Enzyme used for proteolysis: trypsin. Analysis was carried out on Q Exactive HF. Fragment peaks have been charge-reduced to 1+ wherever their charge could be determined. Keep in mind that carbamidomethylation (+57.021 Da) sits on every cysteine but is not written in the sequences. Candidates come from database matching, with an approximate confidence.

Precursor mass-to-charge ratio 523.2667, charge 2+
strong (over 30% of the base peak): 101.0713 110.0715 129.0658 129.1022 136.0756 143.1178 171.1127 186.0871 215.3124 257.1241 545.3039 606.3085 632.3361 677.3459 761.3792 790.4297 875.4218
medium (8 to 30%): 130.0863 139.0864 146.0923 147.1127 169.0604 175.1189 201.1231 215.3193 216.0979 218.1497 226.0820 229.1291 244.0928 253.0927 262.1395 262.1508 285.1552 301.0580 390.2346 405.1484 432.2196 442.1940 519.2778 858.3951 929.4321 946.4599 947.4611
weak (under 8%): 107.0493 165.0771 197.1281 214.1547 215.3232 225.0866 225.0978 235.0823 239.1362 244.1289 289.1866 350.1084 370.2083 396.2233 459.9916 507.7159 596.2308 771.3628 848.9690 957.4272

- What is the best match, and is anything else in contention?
  VANESIQER, probability 99%

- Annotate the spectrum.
  101.0713 = Imm-Q; 143.1178 = a2+; 171.1127 = b2+; 175.1189 = y1+; 285.1552 = b3+; 432.2196 = y3+; 545.3039 = y4+; 632.3361 = y5+; 761.3792 = y6+; 858.3951 = y7-NH3+; 875.4218 = y7+; 929.4321 = y8-NH3+; 946.4599 = y8+